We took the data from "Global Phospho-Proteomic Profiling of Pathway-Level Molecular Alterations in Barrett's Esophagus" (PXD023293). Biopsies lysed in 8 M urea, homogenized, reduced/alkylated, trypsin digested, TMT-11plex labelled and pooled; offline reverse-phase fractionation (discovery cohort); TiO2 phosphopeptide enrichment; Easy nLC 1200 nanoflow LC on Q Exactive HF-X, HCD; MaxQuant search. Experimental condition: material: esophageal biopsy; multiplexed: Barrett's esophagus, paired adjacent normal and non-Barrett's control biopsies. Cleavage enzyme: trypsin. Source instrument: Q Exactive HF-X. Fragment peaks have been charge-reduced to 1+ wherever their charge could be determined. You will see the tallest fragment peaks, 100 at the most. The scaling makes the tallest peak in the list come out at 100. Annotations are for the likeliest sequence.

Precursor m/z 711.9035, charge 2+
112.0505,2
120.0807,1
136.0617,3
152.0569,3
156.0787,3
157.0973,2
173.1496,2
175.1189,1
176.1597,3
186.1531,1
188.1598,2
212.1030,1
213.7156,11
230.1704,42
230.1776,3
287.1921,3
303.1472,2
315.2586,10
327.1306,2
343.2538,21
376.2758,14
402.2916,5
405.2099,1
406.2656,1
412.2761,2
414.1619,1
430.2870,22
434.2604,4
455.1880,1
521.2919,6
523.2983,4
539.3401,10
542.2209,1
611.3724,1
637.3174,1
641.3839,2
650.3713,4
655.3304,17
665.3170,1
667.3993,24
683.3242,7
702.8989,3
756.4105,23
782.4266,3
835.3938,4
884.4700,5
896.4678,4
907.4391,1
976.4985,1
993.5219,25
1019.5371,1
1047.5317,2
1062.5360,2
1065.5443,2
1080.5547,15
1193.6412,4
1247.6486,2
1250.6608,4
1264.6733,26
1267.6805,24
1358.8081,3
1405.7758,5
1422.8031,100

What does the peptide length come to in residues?
The peptide has 8 residues.

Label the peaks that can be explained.
y1 +K(tmt) at 376.2758, y2 +Y at 539.3401, y3 +Q at 667.3993, y4 +D at 782.4266, y5 +N at 896.4678, y6 +P at 993.5219, y7 +S at 1080.5547, b1 +(tmt)-L at 343.2538, b2 +S at 430.2870, b4 +PN at 641.3839, b5 +D at 756.4105, b6 +Q at 884.4700, b7 +Y at 1047.5317, y3-NH3 at 650.3713, y6-NH3 at 976.4985, y7-H2O at 1062.5360, b2-H2O at 412.2761, a1 at 315.2586, a2 at 402.2916, a7 at 1019.5371, parent-H2O^2 at 702.8989, parent at 1422.8031, PND internal at 327.1306, SPND internal at 414.1619, PNDQ internal at 455.1880, whole tag at 230.1704

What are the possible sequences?
(tmt)-LSPNDQYK(tmt)
Posterior probability: 99%
Also possible: none

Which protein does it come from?
NADH dehydrogenase [ubiquinone] 1 alpha subcomplex subunit 4-like 2 (NDUFA4L2, Q9NRX3), residues 62 to 69.

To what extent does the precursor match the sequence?
The m/z calculates to 711.9033, so the error is +0.3 ppm.